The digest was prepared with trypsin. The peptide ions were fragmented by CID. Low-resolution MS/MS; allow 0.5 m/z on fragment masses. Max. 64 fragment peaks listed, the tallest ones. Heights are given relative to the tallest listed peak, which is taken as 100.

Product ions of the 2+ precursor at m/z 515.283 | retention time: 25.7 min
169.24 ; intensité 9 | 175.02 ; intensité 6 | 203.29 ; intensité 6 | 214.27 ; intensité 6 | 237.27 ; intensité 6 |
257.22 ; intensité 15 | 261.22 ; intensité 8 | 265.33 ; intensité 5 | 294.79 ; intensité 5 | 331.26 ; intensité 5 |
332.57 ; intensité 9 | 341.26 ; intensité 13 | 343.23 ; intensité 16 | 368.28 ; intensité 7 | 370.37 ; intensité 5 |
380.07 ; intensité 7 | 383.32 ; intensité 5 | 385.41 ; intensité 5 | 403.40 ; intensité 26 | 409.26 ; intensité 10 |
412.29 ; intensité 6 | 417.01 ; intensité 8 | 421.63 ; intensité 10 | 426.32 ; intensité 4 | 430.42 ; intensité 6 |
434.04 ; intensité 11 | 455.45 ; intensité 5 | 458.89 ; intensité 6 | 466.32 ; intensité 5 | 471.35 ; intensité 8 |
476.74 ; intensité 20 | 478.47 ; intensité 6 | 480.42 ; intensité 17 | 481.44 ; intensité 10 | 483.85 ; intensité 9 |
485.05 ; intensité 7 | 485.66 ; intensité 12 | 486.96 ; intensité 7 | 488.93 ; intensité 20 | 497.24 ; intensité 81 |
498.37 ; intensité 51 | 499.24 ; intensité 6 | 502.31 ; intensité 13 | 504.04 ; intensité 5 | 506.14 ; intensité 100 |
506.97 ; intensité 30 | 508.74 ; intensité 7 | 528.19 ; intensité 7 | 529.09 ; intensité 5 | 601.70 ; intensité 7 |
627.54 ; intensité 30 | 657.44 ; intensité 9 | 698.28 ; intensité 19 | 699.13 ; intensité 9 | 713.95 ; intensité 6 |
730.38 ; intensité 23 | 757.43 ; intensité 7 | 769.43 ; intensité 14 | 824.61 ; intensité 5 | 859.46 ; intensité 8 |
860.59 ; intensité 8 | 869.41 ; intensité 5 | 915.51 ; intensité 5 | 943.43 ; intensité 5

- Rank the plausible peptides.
  1) AVEEVVAANK (confidence 99%)

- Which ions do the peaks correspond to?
  261.22 (y2), 403.40 (y4), 430.42 (y8++), 502.31 (y5), 506.14 (prec-H2O++), 528.19 (b5), 627.54 (b6), 698.28 (b7), 699.13 (b7 isotope), 730.38 (y7), 769.43 (b8), 859.46 (y8)

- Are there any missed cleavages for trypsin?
  There are none.